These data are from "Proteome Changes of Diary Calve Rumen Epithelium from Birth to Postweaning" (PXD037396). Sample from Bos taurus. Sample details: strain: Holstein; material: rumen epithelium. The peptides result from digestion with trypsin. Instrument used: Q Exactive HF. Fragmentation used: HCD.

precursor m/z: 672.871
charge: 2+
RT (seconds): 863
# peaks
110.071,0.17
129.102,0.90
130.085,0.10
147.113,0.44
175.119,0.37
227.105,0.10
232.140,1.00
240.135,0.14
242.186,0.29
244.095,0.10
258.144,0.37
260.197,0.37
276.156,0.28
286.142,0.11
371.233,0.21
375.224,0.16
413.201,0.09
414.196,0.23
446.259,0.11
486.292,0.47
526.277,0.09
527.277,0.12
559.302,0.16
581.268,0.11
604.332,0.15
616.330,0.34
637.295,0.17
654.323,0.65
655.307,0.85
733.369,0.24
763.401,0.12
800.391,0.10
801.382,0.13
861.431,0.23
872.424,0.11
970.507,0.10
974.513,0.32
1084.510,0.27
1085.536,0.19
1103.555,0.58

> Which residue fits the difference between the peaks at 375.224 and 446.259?
A gap of 71.035 fits alanine (A), residue mass 71.037.

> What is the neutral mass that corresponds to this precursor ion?
Mass (neutral) 1343.727 Da, computed as (m/z − 1.00728) × 2.

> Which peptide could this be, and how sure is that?
* LKELQESAAVEK: firm, 99%

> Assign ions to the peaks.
{"y1-H2O+": 129.10, "y1-NH3+": 130.09, "y1+": 147.11, "b2+": 242.19, "y2-H2O+": 258.14, "y2+": 276.16, "b3+": 371.23, "y3+": 375.22, "y4+": 446.26, "y6+": 604.33, "y11++": 616.33, "y7+": 733.37, "y8+": 861.43, "b9+": 970.51, "y9+": 974.51, "y10-H2O+": 1085.54, "y10+": 1103.56}

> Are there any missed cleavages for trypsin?
Missed cleavages: 1; C-terminal to K2.

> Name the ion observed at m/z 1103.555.
The identity of the m/z 1103.555 peak is y10+: the last 10 residues (ELQESAAVEK), charge 1+.